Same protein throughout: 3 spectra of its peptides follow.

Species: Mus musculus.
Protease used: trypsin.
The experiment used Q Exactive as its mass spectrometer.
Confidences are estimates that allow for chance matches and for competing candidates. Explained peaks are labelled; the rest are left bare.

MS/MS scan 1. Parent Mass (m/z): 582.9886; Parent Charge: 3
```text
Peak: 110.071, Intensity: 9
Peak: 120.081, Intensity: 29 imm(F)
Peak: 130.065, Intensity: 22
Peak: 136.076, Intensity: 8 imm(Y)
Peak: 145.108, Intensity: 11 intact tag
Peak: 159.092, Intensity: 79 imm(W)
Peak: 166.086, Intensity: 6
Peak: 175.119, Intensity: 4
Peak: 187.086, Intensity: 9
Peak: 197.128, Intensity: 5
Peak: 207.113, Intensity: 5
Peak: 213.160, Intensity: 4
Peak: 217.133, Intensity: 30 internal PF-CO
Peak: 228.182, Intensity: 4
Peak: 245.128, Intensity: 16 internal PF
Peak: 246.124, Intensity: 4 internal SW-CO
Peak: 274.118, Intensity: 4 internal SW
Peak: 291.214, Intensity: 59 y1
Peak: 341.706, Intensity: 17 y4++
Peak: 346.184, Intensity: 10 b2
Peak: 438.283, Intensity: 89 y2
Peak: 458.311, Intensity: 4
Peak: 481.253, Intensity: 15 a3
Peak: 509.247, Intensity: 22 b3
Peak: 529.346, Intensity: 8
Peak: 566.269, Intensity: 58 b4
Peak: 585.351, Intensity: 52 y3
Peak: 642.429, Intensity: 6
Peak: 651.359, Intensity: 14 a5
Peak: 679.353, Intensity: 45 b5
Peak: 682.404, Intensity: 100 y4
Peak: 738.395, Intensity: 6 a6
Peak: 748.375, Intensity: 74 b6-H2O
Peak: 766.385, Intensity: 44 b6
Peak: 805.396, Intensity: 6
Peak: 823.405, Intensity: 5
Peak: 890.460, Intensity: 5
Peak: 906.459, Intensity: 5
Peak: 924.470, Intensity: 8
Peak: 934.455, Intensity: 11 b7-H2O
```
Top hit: (+144.10)-SNYGLSWIPFFK(+144.10)
Confidence: 0.99

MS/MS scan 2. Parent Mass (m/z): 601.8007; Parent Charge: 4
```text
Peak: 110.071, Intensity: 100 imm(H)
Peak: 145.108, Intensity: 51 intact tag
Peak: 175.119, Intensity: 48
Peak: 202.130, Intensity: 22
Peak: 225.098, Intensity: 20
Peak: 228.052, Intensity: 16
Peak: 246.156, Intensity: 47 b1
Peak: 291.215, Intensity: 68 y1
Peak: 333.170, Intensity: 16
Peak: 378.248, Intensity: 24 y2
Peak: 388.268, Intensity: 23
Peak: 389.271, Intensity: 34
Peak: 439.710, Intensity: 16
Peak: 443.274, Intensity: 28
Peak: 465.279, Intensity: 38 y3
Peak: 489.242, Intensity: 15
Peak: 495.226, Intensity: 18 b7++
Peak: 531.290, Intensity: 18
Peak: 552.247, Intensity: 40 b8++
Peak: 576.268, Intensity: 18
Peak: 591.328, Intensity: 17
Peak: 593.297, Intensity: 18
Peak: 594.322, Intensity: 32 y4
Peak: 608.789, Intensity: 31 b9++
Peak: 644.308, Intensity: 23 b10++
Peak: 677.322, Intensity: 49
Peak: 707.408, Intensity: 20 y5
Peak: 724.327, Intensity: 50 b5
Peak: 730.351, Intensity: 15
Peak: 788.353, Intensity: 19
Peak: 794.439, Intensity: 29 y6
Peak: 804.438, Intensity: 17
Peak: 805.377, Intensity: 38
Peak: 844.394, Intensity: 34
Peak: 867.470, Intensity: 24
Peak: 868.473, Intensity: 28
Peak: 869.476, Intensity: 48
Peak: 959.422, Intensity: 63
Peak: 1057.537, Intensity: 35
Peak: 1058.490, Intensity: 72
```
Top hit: (+144.10)-TSEFDHQNLAVSHSLESSK(+144.10)
Confidence: 0.90

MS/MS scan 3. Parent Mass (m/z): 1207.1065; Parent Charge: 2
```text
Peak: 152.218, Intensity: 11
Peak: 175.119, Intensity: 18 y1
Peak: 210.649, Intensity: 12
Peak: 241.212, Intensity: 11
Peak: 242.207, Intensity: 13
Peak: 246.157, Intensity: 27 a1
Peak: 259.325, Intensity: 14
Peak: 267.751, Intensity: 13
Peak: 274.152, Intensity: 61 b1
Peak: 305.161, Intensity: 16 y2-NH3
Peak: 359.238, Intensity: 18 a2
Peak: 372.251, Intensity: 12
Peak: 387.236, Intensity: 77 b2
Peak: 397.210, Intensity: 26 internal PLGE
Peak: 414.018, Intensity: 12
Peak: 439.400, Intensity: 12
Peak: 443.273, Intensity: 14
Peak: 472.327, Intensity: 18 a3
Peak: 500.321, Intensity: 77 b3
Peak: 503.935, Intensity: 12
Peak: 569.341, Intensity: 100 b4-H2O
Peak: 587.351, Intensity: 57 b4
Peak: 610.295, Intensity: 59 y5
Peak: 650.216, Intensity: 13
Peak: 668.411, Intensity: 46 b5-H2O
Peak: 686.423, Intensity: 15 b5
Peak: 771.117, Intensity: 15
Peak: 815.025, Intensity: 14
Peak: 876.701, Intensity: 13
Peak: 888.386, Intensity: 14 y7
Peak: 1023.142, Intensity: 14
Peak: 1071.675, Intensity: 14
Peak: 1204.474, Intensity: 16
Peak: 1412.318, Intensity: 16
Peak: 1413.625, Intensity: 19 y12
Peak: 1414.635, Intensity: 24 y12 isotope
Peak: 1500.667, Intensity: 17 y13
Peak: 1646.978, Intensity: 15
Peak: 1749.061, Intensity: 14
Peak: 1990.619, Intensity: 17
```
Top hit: (+144.10)-ELLSVVQSPLGEEYDSSNFR
Confidence: 0.99

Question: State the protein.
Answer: Spermatogenesis associated 31 subfamily D, member 1C (Spata31d1c, E9QAF1).

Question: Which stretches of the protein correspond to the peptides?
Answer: ELLSVVQSPLGEEYDSSNFR (87-106), TSEFDHQNLAVSHSLESSK (355-373), SNYGLSWIPFFK (615-626).

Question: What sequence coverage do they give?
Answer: 51 of 853 amino acid residues (6%).